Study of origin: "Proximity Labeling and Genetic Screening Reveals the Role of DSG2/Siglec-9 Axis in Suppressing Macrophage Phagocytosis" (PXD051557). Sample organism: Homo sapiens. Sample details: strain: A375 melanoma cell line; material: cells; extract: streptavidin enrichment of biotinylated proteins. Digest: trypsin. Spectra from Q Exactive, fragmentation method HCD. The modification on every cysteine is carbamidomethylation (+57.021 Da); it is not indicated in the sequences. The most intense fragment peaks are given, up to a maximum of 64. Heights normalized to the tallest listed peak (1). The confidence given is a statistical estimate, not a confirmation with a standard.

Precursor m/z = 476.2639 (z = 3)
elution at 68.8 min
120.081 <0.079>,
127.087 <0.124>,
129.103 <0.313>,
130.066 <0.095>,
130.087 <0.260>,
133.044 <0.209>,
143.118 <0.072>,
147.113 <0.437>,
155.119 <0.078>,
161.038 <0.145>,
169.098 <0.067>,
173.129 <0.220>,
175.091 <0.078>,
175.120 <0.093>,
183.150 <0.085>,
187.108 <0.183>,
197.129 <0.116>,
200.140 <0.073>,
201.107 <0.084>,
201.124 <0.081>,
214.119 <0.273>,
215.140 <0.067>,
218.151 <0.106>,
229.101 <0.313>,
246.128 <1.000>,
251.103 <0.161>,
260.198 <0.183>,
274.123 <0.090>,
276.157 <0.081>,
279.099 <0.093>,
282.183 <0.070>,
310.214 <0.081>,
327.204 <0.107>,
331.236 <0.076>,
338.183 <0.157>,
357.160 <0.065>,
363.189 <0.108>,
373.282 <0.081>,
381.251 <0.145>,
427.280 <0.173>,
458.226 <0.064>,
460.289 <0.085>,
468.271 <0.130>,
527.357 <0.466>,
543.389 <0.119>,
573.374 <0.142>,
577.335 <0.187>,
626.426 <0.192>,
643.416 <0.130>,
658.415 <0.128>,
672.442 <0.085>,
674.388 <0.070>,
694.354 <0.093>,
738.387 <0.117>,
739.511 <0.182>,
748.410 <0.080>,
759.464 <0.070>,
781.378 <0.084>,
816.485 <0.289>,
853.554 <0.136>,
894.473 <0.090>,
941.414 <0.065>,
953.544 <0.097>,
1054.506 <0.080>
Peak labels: 147.113 -> y1 +K | 260.198 -> y2 +I | 373.282 -> y3 +L | 543.389 -> y5 +GL | 658.415 -> y6 +N(deam) | 759.464 -> y7 +T | 816.485 -> y8 +G | 953.544 -> y9 +H | 577.335 -> y11^2 +TV | 274.123 -> b2 +CI | 941.414 -> b9 | 1054.506 -> b10 +L | 129.103 -> y1-H2O | 130.087 -> y1-NH3 | 468.271 -> y9-H2O^2 | 357.160 -> b3-H2O | 133.044 -> a1 | 246.128 -> a2 | 338.183 -> int. TVH
Peptide matches:
* CITVHGTN(deam)GLLIK: 0.99
Calculated monoisotopic mass: 1425.7650 Da
Matched intensity: 42%
Backbone bonds with an ion: 10 of 12
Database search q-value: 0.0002
Source protein: Cell surface hyaluronidase CEMIP2 (CEMIP2, Q9UHN6)
Location: 581-593
Species: Homo sapiens
Residues whose order the peaks leave open: C1-I2, T3-V4